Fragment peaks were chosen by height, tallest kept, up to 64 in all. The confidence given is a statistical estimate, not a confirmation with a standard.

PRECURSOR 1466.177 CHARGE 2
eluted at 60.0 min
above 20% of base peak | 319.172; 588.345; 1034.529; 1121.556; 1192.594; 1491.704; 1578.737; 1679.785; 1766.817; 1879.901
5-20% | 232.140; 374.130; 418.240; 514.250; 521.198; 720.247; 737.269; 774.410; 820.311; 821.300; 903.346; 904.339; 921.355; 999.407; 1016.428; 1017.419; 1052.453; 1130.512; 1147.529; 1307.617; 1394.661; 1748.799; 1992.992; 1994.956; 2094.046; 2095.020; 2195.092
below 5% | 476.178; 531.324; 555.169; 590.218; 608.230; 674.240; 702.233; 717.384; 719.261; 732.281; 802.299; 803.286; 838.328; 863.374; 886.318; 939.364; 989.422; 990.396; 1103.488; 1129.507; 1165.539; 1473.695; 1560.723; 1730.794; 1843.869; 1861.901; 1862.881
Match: GNSDFSETTIISTSPSDASPYGEGIVSGR
Assignment confidence: confident, 99%
Theoretical neutral mass: 2930.3418 Da | Share of listed intensity explained: 84% | Protein's organism: Phaeodactylum tricornutum | Order taken from the database: G1-D4, P20-Y21, G28-R29
Fragment assignments:
- 232.140: y2
- 319.172: y3
- 374.130: b4
- 418.240: y4
- 521.198: b5
- 531.324: y5
- 588.345: y6
- 590.218: b6-H2O
- 608.230: b6
- 717.384: y7
- 719.261: b7-H2O
- 720.247: b7-NH3
- 737.269: b7
- 774.410: y8
- 820.311: b8-H2O
- 821.300: b8-NH3
- 838.328: b8
- 921.355: b9-H2O
- 939.364: b9
- 1034.529: y10
- 1052.453: b10
- 1121.556: y11
- 1147.529: b11-H2O
- 1165.539: b11
- 1192.594: y12
- 1307.617: y13
- 1394.661: y14
- 1473.695: y15-H2O
- 1491.704: y15
- 1560.723: y16-H2O
- 1578.737: y16
- 1679.785: y17
- 1748.799: y18-H2O
- 1766.817: y18
- 1861.901: y19-H2O
- 1862.881: y19-NH3
- 1879.901: y19
- 1992.992: y20
- 2094.046: y21
- 2195.092: y22

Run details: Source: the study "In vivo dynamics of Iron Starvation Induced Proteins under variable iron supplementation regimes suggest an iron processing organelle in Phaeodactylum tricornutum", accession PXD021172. The origin of the sample is Phaeodactylum tricornutum. Conditions of this sample: material: cells. Proteolysis was carried out with trypsin. Spectra from Q Exactive Plus.